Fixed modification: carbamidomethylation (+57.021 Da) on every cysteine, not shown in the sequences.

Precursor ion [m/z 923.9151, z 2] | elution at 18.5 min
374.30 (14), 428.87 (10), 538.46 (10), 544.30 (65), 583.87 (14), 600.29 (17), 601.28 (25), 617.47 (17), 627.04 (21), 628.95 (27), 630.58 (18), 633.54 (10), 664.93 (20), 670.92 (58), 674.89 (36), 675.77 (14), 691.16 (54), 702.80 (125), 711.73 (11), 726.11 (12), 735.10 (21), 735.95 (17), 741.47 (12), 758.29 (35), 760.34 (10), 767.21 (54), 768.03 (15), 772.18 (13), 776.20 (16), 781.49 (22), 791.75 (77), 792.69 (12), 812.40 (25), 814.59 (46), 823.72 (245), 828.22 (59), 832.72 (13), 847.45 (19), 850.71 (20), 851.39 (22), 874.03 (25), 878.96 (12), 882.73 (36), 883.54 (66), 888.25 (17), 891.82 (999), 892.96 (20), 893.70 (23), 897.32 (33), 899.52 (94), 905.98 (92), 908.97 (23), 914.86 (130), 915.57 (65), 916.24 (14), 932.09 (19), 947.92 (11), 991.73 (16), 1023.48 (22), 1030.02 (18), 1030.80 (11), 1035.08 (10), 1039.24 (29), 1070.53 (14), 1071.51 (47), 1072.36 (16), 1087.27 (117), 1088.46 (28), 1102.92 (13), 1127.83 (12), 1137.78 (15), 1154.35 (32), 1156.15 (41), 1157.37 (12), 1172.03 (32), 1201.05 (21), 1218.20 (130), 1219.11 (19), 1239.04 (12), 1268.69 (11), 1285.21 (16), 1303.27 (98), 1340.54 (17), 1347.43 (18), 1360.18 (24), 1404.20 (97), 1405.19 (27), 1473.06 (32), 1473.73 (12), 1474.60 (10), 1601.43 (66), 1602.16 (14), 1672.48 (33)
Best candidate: AEIEGEMGDSHM(+15.99)GLQAR
Confidence in the match: low
Not ruled out: AEIEGEM(+15.99)GDSHMGLQAR, very low
The site of the modification is ambiguous.
Source protein: Protein RecA (recA, A0A2T5ILH1) | Location: 155-171 | Organism: Trichococcus patagoniensis
Peak labels (first sequence): {"y6": 691.16, "y7": 828.22, "y10": 1087.27, "y11": 1218.20, "y13": 1404.20, "y13++": 702.80, "y14++": 767.21, "y15++": 823.72, "b6": 628.95, "b11": 1156.15, "b12": 1303.27, "b13": 1360.18, "b15": 1601.43, "b16": 1672.48, "y8-H2O": 897.32, "parent-H2O++": 914.86, "y10 M+1": 1088.46, "y11 M+1": 1219.11, "y13 M+1": 1405.19}

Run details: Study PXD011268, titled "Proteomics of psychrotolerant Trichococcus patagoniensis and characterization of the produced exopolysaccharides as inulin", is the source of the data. This sample is of Trichococcus patagoniensis origin. Conditions of this sample: strain: DSM 18806T; material: cells; treatment: growth at 0 °C; extract: French press lysate, in-gel tryptic digest; fraction: gel slice c. Enzyme: trypsin. Data were collected with CID fragmentation on LTQ Orbitrap. Fragment tolerance: 0.5 m/z.